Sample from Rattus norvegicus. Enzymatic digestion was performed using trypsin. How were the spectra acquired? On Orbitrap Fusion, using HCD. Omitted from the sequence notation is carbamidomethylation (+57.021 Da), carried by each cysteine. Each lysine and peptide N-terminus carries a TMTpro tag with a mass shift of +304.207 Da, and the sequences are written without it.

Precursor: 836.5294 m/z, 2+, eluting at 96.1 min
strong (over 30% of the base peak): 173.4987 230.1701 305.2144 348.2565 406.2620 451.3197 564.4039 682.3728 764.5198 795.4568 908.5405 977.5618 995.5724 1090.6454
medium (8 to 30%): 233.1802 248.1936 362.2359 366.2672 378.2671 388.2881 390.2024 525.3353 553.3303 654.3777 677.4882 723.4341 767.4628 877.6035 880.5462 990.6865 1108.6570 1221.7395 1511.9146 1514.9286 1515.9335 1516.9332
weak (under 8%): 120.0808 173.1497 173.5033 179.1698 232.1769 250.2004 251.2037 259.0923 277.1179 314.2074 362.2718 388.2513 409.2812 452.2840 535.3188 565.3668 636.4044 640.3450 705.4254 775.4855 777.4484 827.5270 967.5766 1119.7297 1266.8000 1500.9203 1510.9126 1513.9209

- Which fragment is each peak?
  120.0808 (imm F); 277.1179 (FE internal); 305.2144 (whole tag); 314.2074 (LIS internal); 378.2671 (a1); 390.2024 (FEL internal); 406.2620 (b1); 451.3197 (y1); 525.3353 (a2); 535.3188 (b2-H2O); 553.3303 (b2); 564.4039 (y2); 654.3777 (a3); 677.4882 (y3); 682.3728 (b3); 764.5198 (y4); 767.4628 (a4); 777.4484 (b4-H2O); 795.4568 (b4); 827.5270 (p-H2O++); 877.6035 (y5); 880.5462 (a5); 908.5405 (b5); 967.5766 (a6); 977.5618 (b6-H2O); 990.6865 (y6); 995.5724 (b6); 1090.6454 (b7-H2O); 1108.6570 (b7); 1119.7297 (y7); 1221.7395 (b8); 1266.8000 (y8)

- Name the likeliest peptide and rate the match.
  1) TFELISIIK - 99%

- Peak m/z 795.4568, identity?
  Peak m/z 795.4568 -> b4: the first 4 residues (TFEL), charge 1+.

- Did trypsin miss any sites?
  There are none.

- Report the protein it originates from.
  Receptor-type tyrosine-protein phosphatase zeta (Ptprz1, Q62656), residues 2202 to 2210.